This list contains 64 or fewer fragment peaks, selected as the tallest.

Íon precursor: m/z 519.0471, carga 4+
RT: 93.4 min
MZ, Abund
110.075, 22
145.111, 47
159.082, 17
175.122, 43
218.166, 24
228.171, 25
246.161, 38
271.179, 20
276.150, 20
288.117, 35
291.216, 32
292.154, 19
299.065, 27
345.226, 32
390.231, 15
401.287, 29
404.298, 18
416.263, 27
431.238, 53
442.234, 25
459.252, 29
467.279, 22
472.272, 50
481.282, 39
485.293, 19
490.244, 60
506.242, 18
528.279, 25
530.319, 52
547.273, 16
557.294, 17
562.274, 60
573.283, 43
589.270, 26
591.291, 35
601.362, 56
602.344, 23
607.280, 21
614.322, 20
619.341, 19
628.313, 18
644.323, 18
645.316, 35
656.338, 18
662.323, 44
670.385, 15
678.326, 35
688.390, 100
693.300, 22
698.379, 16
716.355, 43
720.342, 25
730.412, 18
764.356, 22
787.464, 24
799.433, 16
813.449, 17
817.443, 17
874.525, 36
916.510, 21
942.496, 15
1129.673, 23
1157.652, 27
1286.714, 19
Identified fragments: 688.390 (y6) | 601.362 (y5) | 530.319 (y4) | 472.272 (b7-H2O^2) | 175.122 (y1) | 481.282 (b7^2) | 246.161 (b1) | 874.525 (b6) | 288.117 (int. SAE) | 345.226 (b2) | 401.287 (y3) | 416.263 (b3) | 218.166 (a1) | 787.464 (y7) | 916.510 (y8) | 271.179 (y2-NH3) | 1286.714 (b10) | 670.385 (y6-H2O)
Call: [iTRAQ4plex]-TVAGEK[iTRAQ4plex]SPVEVSAEILR
Match confidence: secure
Calculated mass: 2072.1721 Da
Share of listed intensity explained: 35%
Cleavages seen: 12 of 16
Protein: Chaperone protein HscA homolog (hscA, B5ENY5)
Protein's organism: Acidithiobacillus ferrooxidans
Neutral mass: 2072.159 Da
Order not shown by the fragments: G4-K6, P8-V9

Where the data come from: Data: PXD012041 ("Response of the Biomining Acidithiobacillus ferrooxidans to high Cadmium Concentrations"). Sample from Acidithiobacillus ferrooxidans ATCC 53993. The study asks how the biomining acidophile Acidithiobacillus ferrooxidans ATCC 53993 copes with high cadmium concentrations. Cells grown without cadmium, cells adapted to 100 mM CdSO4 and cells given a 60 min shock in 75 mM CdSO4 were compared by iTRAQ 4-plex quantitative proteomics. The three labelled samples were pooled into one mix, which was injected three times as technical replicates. Enzymatic digestion was performed using trypsin. Note that the instrument was TripleTOF 5600.